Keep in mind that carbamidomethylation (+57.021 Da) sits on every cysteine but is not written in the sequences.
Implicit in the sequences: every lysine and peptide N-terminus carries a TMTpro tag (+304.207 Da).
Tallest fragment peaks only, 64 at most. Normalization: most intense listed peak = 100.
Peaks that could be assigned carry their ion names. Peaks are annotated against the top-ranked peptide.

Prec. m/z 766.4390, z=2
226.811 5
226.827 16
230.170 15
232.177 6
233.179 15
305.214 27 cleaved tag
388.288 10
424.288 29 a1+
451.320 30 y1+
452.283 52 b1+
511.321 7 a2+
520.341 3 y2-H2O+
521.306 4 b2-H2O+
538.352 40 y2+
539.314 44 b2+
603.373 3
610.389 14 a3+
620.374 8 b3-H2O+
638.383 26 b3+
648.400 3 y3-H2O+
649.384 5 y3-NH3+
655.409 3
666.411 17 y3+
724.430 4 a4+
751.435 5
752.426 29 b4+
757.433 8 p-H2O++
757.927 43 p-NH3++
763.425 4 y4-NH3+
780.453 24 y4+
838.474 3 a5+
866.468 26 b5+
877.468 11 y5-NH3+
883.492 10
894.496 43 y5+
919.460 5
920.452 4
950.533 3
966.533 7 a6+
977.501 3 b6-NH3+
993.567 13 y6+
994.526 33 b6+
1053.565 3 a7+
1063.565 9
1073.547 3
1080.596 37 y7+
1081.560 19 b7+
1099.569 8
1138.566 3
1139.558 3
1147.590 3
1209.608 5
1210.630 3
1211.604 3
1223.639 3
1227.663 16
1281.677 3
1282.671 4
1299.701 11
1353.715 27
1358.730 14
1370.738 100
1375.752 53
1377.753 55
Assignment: FSVNNQSK
Confidence: very strong
Calculated mass: 1530.8651 Da
Share of listed intensity explained: 59%
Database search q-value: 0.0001
Neutral mass: 1530.863 Da
Order not shown by the fragments: none

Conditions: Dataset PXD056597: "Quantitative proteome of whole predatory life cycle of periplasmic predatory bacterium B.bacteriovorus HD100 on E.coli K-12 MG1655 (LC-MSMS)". Taxon: Bdellovibrio bacteriovorus HD100. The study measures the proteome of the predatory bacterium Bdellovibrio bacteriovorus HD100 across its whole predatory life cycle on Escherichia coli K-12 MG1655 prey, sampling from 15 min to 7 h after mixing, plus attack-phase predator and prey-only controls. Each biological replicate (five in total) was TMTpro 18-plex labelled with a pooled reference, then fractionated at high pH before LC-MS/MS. Recorded for this sample: strain: HD100 and K-12 MG1655; material: cell pellet; genotype: wild type; medium: Ca/HEPES buffer. Proteolytic enzyme: trypsin. Source instrument: Orbitrap Fusion Lumos.